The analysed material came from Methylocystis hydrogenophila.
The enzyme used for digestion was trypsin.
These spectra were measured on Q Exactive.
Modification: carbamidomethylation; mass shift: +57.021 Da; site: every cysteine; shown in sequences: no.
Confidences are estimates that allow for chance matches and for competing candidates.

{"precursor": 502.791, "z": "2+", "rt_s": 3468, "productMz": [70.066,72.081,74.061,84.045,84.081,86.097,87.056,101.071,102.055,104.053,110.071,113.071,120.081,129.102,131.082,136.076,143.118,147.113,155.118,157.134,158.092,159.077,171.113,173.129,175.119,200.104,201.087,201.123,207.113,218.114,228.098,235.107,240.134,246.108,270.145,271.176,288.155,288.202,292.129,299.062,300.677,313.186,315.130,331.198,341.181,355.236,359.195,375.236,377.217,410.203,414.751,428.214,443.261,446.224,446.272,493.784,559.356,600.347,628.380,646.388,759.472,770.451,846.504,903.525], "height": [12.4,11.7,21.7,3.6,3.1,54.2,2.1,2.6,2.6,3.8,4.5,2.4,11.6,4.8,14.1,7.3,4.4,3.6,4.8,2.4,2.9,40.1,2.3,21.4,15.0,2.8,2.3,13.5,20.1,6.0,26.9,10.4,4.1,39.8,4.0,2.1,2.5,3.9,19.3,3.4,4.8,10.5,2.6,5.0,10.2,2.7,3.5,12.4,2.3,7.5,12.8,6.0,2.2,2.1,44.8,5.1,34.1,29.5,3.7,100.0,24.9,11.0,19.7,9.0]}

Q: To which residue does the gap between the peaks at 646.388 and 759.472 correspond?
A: The peaks are 113.084 apart, matching leucine or isoleucine (L/I) with residue mass 113.084.

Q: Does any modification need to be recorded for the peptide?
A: No, none.

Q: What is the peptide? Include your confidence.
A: TGSLSIASLR (confidence 0.99)

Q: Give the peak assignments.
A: 74.061 -> a1 | 86.097 -> L/I immonium | 131.082 -> a2 | 158.092 -> y1-NH3 | 159.077 -> b2 | 173.129 -> int SL-CO | 175.119 -> y1 | 201.123 -> int SL | 218.114 -> a3 | 228.098 -> b3-H2O | 246.108 -> b3 | 270.145 -> int SLS-H2O | 271.176 -> y2-NH3 | 288.155 -> int SLS | 288.202 -> y2 | 331.198 -> a4 | 341.181 -> b4-H2O | 359.195 -> b4 | 375.236 -> y3 | 414.751 -> y8-H2O++ | 428.214 -> b5-H2O | 443.261 -> y9-H2O++ | 446.224 -> b5 | 446.272 -> y4 | 493.784 -> precursor-H2O++ | 559.356 -> y5 | 628.380 -> y6-H2O | 646.388 -> y6 | 759.472 -> y7 | 846.504 -> y8 | 903.525 -> y9

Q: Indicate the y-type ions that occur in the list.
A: y1, y2, y3, y4, y5, y6, y7, y8 and y9.

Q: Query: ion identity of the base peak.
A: It is y6 at m/z 646.388: the last 6 residues (SIASLR), charge 1+.

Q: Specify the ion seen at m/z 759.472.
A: The annotation at m/z 759.472 is y7, which stands for the last 7 residues (LSIASLR), charge 1+.

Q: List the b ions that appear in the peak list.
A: b2, b3, b4 and b5.